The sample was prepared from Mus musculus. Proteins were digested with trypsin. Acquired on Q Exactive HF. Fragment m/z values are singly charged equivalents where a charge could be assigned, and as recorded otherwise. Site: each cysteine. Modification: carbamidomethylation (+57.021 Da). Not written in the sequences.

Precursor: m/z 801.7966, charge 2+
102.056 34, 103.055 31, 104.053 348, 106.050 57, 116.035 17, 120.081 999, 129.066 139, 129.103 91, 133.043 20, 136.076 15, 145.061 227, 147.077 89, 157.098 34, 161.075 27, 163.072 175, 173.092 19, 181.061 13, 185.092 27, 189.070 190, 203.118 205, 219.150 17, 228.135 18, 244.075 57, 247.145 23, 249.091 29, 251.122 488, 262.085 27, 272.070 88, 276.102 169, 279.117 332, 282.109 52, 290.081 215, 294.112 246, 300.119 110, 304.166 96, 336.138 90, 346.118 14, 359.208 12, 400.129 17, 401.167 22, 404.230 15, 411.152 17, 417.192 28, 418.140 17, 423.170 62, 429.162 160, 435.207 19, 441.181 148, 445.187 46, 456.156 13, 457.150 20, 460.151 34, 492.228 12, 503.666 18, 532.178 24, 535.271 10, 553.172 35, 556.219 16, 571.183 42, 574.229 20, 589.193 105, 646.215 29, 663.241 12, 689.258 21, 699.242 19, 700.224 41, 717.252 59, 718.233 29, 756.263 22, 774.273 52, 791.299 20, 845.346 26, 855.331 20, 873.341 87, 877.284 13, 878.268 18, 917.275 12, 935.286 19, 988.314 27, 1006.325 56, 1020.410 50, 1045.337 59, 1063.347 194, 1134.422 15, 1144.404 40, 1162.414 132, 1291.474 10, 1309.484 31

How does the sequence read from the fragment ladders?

The neutral mass calculated from the precursor m/z 801.7966 and charge 2+ is 1601.579 Da.

y series, C-terminal end first, starting from the mass of water plus a proton (19.018):
y1 106.050: +87.032 = S
y2 163.072: +57.022 = G
y3 294.112: +131.040 = M
y4 441.181: +147.069 = F
Last y ion to MH+: 1161.40 = unidentified residues

b ladder as read from the N-terminus, with a proton (1.007) as the base:
b2 290.081: +289.074 = a gap, perhaps C(+57.02) + E
b 589.193: +299.112 = unidentified residues
b 718.233: +129.040 = E
b 878.268: +160.035 = C(+57.02)
b 935.286: +57.018 = G
b 1006.325: +71.039 = A
b 1063.347: +57.022 = G
b 1162.414: +99.067 = V
b 1309.484: +147.070 = F
MH+ less water exceeds the last b ion by 275.09, corresponding to a gap, perhaps M(+15.99) + Q

What the steps support is [gap 289.074][gap 299.112]ECGAGVFMGS; they leave the rest open.

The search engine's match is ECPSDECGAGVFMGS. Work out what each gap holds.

- EC(+57.02): calculated 289.073, observed 289.074
- PSD: calculated 299.112, observed 299.112
The whole peptide comes to 1601.580 Da, against 1601.579 measured.

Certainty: near certain
Fragment assignments: 102.056 [a1], 104.053 [imm(M)], 106.050 [y1], 120.081 [imm(F)], 129.066 [int. GA], 129.103 [int. GV-CO], 133.043 [imm(C(cam))], 145.061 [y2-H2O], 157.098 [int. GV], 161.075 [int. MG-CO], 163.072 [y2], 185.092 [int. PS], 189.070 [int. MG], 219.150 [int. VF-CO], 228.135 [int. AGV], 247.145 [int. VF], 251.122 [int. FM-CO], 262.085 [a2], 272.070 [b2-H2O], 276.102 [y3-H2O], 279.117 [int. FM], 282.109 [int. PSD-H2O], 290.081 [b2], 294.112 [y3], 300.119 [int. PSD], 304.166 [int. GVF], 336.138 [int. FMG], 346.118 [int. CGAG], 418.140 [int. ECGA], 423.170 [y4-H2O], 429.162 [int. PSDE], 435.207 [int. GVFM], 441.181 [y4], 456.156 [b4-H2O], 460.151 [int. CPSD], 571.183 [b5-H2O], 589.193 [b5], 646.215 [int. PSDECG], 700.224 [b6-H2O], 718.233 [b6], 878.268 [b7], 917.275 [b8-H2O], 935.286 [b8], 988.314 [b9-H2O], 1006.325 [b9], 1045.337 [b10-H2O], 1063.347 [b10], 1134.422 [a11], 1144.404 [b11-H2O], 1162.414 [b11], 1291.474 [b12-H2O], 1309.484 [b12]